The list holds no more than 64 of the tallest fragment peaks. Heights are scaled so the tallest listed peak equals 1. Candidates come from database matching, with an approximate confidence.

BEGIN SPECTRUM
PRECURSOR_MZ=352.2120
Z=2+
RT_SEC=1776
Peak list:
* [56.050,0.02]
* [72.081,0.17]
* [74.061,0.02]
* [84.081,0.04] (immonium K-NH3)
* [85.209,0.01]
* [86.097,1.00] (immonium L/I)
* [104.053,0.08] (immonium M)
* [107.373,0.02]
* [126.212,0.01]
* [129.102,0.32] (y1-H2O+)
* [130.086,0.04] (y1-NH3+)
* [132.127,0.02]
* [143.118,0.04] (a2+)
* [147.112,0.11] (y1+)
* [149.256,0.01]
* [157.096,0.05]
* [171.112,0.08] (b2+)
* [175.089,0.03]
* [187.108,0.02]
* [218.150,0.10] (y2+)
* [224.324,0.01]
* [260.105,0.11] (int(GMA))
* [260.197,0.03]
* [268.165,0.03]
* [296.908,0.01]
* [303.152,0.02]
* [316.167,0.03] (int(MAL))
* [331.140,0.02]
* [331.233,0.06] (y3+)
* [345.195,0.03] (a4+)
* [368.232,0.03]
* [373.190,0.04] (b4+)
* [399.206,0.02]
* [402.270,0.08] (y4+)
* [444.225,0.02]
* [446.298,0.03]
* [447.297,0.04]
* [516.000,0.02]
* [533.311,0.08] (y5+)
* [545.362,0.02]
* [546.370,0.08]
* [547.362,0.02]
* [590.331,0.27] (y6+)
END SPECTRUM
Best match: LGMALAK, probability 99%
Modifications: none
Elemental formula: C31H58N8O8S
Monoisotopic mass: 702.4098 Da
Backbone bonds with an ion: 6 of 6
Neutral mass: 702.409 Da

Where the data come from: The specimen is from Maribacter sp. MAR_2009_72. The sample: strain: MAR_2009_72 (DSM 29384); material: cells; medium: HaHa_100V with 0.3 g/L casamino acids; treatment: galactose; dose: 2 g/L; time: harvest at OD600 0.25. The proteins had been digested by trypsin. Recorded with HCD fragmentation (instrument: Q Exactive HF).